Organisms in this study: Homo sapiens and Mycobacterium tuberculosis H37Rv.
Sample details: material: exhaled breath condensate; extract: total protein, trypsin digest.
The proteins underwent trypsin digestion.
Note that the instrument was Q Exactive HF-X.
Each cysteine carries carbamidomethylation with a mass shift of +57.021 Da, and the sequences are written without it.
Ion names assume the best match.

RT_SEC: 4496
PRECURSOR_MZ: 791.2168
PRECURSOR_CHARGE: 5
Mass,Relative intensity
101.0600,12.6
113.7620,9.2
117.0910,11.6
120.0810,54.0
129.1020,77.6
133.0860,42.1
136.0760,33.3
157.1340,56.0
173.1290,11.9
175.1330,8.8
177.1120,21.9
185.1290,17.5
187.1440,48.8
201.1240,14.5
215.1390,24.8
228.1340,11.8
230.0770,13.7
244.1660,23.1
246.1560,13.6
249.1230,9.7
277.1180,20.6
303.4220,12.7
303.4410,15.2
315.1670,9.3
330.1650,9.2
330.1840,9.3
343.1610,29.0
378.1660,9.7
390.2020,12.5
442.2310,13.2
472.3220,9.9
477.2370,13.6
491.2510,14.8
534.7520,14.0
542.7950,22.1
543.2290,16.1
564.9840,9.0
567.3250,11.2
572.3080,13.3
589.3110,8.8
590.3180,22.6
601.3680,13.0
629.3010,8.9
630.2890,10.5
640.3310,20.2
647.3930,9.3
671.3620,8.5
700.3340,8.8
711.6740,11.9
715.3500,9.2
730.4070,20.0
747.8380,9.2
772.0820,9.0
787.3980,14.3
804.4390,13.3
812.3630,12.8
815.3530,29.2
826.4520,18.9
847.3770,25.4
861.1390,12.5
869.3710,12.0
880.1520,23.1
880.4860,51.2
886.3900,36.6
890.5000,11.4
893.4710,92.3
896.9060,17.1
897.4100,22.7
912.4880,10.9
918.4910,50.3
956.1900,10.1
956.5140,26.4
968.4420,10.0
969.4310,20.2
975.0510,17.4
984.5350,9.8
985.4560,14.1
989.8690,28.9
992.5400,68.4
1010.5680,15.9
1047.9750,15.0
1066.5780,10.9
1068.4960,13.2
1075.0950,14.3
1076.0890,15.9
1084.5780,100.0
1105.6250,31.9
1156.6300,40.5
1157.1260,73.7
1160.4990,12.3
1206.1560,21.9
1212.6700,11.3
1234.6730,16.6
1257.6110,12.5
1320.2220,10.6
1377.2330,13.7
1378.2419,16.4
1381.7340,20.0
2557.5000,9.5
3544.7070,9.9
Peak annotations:
y5 589.3110
y10 1084.5780
y10 2+ 542.7950
y11 +K 1212.6700
y18 2+ 975.0510
y19 2+ +A 1010.5680
y20 2+ +E 1075.0950
y21 2+ +Y 1156.6300
y22 2+ +V 1206.1560
y22 3+ 804.4390
y24 3+ +GL 861.1390
y25 3+ +G 880.1520
y26 2+ +D 1377.2330
y26 3+ 918.4910
y27 3+ +L 956.1900
y28 3+ +T 989.8690
b2 +AI 185.1290
b7 700.3340
b8 +D 815.3530
b9 +A 886.3900
b10 +V 985.4560
y1-H2O 129.1020
y10-H2O 1066.5780
b9-NH3 869.3710
b10-NH3 968.4420
b11-H2O 1068.4960
a2 157.1340
a3 244.1660
internal-GGL 228.1340
internal-DGG 230.0770
internal-ISN 315.1670
internal-TLD 330.1650
internal-LDGG 343.1610
internal-PNNLK 567.3250
immonium F 120.0810
immonium Y 136.0760
y25 3+ isotope 880.4860
y21 2+ isotope 1157.1260
ID: AISNNEADAVTLDGGLVYEAGLKPNNLKPVVAEFHGTK
Conf.: 90%
Lower-ranked matches: none close
Formula: C175H279N47O57 | Monoisotopic mass: 3951.0378 Da | Mass error: +2.5 ppm | Bonds covered: 17 of 37 | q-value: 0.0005 | Protein: Serotransferrin (TF, Q29443) | Residues: 69-106 | Taxon: Bos taurus | Neutral mass: 3951.048 Da | Order not shown by the fragments: A1-I2, S3-A7, G15-L16, G21-L27, P29-E33, F34-K38